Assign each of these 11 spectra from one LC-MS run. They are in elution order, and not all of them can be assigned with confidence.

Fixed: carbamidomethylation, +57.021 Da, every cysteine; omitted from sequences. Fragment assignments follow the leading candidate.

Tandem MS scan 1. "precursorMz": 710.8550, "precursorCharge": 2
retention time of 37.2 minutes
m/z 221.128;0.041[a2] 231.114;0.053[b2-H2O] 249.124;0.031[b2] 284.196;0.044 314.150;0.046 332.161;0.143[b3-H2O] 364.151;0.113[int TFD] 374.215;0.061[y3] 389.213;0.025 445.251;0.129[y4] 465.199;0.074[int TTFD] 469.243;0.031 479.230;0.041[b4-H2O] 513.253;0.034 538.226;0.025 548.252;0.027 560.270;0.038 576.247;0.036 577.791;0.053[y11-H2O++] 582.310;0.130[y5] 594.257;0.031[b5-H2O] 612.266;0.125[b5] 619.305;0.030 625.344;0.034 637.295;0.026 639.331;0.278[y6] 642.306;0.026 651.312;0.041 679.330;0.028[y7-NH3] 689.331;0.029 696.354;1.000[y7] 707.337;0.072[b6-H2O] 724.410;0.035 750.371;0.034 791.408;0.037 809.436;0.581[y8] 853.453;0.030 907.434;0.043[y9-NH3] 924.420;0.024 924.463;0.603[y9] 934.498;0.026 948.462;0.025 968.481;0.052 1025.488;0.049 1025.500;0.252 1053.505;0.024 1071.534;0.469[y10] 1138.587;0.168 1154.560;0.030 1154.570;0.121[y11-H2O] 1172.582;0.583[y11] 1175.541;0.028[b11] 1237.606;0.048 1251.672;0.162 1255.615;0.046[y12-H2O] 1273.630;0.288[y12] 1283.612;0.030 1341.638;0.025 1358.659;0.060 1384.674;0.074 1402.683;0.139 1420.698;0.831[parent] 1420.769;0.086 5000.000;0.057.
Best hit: FTTFDLGGHAQAR - almost certain, 99%
Elemental formula: C63H93N19O19
Monoisotopic mass: 1419.6895 Da
Explained intensity: 75%
Cleavages seen: 11 of 12
Measured neutral mass: 1419.695 Da
Probable co-eluting peptide: AVLIGDEVHVAGNK (2+, m/z 711.39): b3 (284.196), y4 (389.213), y6 (625.344), y7 (724.410), y8 (853.453), b9 (934.498), y9 (968.481), y10 (1025.500), y11 (1138.587), y12 (1251.672)

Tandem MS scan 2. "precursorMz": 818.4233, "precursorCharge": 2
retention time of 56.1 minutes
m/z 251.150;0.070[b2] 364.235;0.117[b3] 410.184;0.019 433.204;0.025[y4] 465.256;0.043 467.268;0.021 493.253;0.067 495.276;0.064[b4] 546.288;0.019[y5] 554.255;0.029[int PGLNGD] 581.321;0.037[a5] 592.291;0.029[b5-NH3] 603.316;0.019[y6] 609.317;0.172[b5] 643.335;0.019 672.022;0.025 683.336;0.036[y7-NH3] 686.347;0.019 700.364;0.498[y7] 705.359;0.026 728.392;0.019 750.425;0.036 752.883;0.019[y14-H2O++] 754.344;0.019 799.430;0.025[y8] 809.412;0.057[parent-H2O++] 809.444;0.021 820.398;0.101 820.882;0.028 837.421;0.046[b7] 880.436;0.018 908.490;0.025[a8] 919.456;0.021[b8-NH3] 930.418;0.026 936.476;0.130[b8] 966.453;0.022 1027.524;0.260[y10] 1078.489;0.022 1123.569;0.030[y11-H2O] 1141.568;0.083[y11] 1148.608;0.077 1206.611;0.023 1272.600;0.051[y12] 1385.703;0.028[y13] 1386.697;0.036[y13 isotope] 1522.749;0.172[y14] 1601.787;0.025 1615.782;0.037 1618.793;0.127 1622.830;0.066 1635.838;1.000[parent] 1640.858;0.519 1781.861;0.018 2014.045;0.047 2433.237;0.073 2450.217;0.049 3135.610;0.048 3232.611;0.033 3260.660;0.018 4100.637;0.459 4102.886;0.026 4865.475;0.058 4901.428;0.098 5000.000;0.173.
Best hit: IHLMNPMVPGLNGDK - almost certain, 99%
Elemental formula: C71H118N20O20S2
Monoisotopic mass: 1634.8273 Da
Explained intensity: 55%
Cleavages seen: 10 of 14
Measured neutral mass: 1634.832 Da

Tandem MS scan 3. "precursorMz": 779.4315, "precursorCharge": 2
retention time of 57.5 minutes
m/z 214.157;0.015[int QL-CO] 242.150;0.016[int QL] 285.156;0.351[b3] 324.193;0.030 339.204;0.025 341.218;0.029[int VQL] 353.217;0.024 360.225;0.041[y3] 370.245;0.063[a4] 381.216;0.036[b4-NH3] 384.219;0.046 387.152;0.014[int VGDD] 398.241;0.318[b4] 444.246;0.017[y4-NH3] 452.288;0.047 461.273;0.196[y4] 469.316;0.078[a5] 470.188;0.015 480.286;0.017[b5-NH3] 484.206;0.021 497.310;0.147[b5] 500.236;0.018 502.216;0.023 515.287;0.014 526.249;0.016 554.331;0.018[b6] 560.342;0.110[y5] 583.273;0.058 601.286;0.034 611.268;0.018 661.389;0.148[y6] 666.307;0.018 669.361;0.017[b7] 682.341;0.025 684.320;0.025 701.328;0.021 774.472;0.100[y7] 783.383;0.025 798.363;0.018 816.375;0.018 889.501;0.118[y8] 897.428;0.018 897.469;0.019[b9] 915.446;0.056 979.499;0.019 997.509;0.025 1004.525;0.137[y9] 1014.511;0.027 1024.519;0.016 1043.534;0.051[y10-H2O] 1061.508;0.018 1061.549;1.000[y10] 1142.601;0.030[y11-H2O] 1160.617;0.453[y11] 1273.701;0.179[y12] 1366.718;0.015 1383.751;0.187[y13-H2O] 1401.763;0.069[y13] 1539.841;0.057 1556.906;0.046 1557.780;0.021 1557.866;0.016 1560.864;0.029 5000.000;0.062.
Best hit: GVQLVGDDLTVTNVK - almost certain, 99%
Elemental formula: C67H116N18O24
Monoisotopic mass: 1556.8410 Da
Explained intensity: 81%
Cleavages seen: 11 of 14
Measured neutral mass: 1556.848 Da

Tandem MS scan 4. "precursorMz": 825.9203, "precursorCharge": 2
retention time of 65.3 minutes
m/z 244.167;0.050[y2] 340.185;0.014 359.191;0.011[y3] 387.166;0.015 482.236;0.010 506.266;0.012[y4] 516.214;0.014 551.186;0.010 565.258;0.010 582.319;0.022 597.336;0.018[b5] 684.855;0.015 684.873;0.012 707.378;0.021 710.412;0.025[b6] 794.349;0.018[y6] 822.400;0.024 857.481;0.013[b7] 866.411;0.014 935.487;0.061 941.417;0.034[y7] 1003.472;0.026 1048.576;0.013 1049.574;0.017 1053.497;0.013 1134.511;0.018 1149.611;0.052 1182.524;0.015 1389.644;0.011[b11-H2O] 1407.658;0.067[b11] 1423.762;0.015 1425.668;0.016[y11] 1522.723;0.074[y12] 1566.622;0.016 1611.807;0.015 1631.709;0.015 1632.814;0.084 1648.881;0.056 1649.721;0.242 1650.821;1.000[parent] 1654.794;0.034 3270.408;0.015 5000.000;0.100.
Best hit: KPLEELFCQFDPK - about even, 45%; alternatively KPLEEIFCQFDPK - about even, 45%
Measured neutral mass: 1649.826 Da
Probable co-eluting peptide: ANNSLTIIDTGIGMTK (2+, m/z 824.94): y7 (707.378), y8 (822.400), y9 (935.487), y10 (1048.576), y11 (1149.611)

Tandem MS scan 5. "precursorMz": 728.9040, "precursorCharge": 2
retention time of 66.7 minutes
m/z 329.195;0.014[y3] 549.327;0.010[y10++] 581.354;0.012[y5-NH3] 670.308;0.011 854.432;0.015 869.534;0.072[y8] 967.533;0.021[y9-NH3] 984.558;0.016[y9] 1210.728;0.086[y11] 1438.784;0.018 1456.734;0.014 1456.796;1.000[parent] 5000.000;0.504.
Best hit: MDILDSALLRPGR - highly likely, 90%
Elemental formula: C62H109N19O19S
Monoisotopic mass: 1455.7868 Da
Explained intensity: 69%
Cleavages seen: 5 of 12
Measured neutral mass: 1455.793 Da

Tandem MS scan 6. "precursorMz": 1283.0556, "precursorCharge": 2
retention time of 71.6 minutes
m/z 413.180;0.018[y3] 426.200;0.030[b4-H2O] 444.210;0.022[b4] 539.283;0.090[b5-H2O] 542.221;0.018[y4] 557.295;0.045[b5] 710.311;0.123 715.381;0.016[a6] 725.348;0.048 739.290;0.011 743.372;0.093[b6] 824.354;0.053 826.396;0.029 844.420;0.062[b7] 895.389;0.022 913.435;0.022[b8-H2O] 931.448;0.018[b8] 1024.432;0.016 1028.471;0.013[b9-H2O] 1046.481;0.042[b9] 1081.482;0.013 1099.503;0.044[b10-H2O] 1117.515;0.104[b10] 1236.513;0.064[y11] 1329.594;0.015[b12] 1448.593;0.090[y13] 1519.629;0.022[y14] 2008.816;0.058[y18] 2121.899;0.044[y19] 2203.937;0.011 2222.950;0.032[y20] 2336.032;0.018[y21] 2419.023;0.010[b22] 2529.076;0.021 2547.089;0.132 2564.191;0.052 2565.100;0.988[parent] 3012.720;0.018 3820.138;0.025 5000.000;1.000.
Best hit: DNLTLWTSDAPDADEANPPEEHQ - almost certain, 99%
Elemental formula: C108H157N29O44
Monoisotopic mass: 2564.0939 Da
Explained intensity: 56%
Cleavages seen: 13 of 22
Measured neutral mass: 2564.097 Da

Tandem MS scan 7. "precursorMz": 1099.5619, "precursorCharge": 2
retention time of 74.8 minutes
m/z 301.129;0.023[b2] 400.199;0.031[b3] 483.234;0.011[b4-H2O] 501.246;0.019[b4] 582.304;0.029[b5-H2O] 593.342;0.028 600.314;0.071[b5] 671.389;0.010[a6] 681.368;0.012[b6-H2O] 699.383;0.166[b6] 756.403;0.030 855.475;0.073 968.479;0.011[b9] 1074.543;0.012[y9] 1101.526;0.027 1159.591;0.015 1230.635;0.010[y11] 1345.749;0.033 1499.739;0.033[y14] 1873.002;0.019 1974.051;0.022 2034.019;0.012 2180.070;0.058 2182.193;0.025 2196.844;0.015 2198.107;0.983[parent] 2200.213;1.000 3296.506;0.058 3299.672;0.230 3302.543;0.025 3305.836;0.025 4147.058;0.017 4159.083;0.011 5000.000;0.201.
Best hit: YHVTVVPGDGVGPELMLCVR - highly likely, 90%
Elemental formula: C97H156N26O28S2
Monoisotopic mass: 2197.1024 Da
Explained intensity: 42%
Cleavages seen: 7 of 19
Measured neutral mass: 2197.109 Da

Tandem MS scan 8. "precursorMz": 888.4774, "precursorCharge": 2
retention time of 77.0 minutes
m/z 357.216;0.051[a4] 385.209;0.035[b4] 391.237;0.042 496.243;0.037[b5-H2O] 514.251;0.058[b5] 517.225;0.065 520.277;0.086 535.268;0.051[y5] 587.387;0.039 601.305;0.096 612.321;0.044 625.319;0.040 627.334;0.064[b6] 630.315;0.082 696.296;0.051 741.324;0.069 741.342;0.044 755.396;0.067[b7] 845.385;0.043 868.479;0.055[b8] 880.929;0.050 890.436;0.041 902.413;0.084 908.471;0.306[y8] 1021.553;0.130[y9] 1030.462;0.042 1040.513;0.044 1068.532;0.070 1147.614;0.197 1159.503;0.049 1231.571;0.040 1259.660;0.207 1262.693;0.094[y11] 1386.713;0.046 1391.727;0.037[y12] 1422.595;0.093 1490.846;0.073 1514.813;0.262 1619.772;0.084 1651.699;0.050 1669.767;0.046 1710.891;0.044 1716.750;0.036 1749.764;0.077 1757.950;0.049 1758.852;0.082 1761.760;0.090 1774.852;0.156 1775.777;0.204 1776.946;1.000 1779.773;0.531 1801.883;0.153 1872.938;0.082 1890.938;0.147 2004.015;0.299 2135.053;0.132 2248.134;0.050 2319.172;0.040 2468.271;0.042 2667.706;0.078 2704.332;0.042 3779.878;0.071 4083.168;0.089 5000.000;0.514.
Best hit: ELAAELQIPYIETSAK - highly likely, 90%
Elemental formula: C80H130N18O27
Monoisotopic mass: 1774.9353 Da
Explained intensity: 14%
Cleavages seen: 6 of 15
Measured neutral mass: 1774.940 Da

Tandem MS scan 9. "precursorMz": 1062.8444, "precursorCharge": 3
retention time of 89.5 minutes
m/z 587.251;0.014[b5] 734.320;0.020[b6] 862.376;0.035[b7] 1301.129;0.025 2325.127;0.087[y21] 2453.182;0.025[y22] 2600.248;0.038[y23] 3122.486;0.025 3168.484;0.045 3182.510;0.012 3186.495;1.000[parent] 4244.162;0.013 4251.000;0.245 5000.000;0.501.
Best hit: CPESLFQPSFLGM[+15.9949]EVAGIHETTFNSIMK - less likely, 30%; alternatively CPESLFQPSFLGMEVAGIHETTFNSIM[+15.9949]K - less likely, 30%
Measured neutral mass: 3185.511 Da

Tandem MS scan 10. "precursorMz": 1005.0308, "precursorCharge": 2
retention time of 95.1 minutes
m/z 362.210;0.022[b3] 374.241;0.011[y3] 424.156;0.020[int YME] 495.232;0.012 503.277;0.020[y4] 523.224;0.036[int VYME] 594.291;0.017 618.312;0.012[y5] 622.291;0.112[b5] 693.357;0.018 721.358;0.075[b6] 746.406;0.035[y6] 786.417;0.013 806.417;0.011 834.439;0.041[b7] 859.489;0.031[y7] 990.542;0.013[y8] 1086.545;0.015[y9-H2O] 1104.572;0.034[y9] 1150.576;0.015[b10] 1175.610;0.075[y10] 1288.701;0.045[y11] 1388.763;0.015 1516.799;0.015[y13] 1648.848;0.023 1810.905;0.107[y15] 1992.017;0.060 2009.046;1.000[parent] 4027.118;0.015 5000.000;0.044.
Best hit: VVYMEVIANMIKDELNK - almost certain, 99%
Elemental formula: C89H149N21O27S2
Monoisotopic mass: 2008.0373 Da
Explained intensity: 88%
Cleavages seen: 13 of 16
Measured neutral mass: 2008.047 Da

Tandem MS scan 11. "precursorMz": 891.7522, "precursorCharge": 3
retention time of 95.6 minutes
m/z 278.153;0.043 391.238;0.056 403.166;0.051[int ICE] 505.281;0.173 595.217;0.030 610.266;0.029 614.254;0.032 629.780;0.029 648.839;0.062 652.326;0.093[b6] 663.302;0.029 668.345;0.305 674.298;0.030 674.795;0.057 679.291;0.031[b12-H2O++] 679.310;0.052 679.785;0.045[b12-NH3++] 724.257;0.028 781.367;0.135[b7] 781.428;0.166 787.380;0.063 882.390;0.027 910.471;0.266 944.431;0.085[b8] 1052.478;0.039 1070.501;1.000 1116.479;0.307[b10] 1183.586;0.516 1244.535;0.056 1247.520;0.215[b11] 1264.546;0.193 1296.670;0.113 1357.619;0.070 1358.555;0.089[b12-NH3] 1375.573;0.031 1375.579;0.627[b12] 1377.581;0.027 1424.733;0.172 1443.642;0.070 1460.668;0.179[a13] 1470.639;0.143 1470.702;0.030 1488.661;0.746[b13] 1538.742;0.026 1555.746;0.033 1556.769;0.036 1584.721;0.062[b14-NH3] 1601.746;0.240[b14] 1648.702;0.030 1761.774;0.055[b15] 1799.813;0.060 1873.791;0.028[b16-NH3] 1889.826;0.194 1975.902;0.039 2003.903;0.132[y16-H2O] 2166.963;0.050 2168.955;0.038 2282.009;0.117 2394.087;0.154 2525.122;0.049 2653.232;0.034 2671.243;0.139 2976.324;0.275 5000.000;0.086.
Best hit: MVHNGIEYGDMQLICEVYNIM[+15.9949]K - highly likely, 85%
Elemental formula: C115H181N29O36S4
Monoisotopic mass: 2672.2107 Da
Explained intensity: 37%
Cleavages seen: 9 of 21
Measured neutral mass: 2672.235 Da

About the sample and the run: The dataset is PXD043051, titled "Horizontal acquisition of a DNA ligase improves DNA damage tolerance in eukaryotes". The analysed material came from Adineta vaga. Protease: trypsin. MS instrument: timsTOF Pro.